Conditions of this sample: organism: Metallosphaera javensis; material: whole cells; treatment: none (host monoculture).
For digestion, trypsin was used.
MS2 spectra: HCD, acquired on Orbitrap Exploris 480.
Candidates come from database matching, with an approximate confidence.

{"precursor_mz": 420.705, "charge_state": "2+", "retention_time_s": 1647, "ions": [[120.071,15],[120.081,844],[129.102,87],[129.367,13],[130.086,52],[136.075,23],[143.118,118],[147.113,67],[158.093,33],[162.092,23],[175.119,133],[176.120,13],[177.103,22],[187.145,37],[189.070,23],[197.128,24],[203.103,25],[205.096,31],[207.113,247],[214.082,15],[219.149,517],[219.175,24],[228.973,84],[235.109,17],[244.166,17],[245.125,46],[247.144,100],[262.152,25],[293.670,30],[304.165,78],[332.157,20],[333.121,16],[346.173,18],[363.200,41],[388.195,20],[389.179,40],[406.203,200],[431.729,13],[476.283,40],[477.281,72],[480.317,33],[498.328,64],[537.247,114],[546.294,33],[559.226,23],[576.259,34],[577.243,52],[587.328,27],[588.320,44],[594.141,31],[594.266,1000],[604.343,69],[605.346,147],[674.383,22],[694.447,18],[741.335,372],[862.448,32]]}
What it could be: {"VFGMGSSR": "99%"}
Modified residues: none
Calculated monoisotopic mass: 839.3960 Da
Matched intensity: 69%
Bonds covered: 6 of 7
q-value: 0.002
Neutral mass: 839.395 Da
Residues whose order the peaks leave open: G5-S6
Peaks accounted for:
Imm-F: 120.081
y1-17: 158.093
y1: 175.119
int(FG-28): 177.103
int(GM): 189.070
int(FG): 205.096
a2: 219.149
y2-17: 245.125
b2: 247.144
y2: 262.152
b3: 304.165
y3-17: 332.157
int(GMGS): 333.121
y4-18: 388.195
y4-17: 389.179
y4: 406.203
y5: 537.247
y6-18: 576.259
y6-17: 577.243
y6: 594.266
y7: 741.335